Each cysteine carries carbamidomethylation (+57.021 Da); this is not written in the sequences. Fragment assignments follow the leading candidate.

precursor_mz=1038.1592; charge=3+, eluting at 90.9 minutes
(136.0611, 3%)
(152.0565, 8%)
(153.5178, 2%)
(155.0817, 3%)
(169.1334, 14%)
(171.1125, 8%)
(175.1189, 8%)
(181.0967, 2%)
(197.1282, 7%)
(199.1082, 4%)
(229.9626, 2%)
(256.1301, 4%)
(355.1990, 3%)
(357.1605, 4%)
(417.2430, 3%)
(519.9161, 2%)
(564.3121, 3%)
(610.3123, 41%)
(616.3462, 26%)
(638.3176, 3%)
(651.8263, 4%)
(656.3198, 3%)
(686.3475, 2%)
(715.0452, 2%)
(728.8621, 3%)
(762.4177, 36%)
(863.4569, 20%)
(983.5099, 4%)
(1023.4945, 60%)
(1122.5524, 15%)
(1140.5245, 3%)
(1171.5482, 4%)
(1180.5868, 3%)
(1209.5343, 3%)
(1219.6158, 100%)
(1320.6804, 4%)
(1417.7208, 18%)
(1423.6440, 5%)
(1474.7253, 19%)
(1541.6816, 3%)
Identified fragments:
175.1189 → y1+ +R
417.2430 → y3+ +LE
564.3121 → y4+ +F
762.4177 → y6+ +PT
863.4569 → y7+ +T
1023.4945 → y8+ +C
1122.5524 → y9+ +V
1219.6158 → y10+ +P
610.3123 → y10++
1320.6804 → y11+ +T
1417.7208 → y12+ +P
1474.7253 → y13+ +G
1209.5343 → b11+
1423.6440 → b13+ +VD
651.8263 → y11-H2O++
728.8621 → y13-H2O++
1171.5482 → y21-NH3++
656.3198 → b7-H3PO4+
155.0817 → internal-GP
169.1334 → internal-PV-CO
171.1125 → internal-PT-CO
181.0967 → internal-PT-H2O
197.1282 → internal-PV
199.1082 → internal-PT
256.1301 → internal-GPT
355.1990 → internal-PEK
357.1605 → internal-PVC
Top hit: VSGTLDT(+79.97)PEKTVDSQGPTPVCTPTFLER - 50%; or VSGTLDTPEKT(+79.97)VDSQGPTPVCTPTFLER - 20%; or VS(+79.97)GTLDTPEKTVDSQGPTPVCTPTFLER - 15%; or VSGT(+79.97)LDTPEKTVDSQGPTPVCTPTFLER - 15%
Protein match: MKI67 FHA domain-interacting nucleolar phosphoprotein (NIFK, Q9BYG3)
Protein's organism: Homo sapiens

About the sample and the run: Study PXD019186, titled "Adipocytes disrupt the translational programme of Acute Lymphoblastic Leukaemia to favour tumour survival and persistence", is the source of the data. This sample is of Homo sapiens origin. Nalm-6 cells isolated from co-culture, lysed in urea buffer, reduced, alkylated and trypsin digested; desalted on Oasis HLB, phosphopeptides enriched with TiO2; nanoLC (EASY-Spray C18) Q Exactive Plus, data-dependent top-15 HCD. Experimental condition: strain: Nalm-6; material: leukaemia cells isolated from co-culture; health: acute lymphoblastic leukaemia; medium: RPMI 1640 with 10% FBS; extract: phosphopeptides (TiO2 enrichment). Peptides were produced with trypsin as the protease.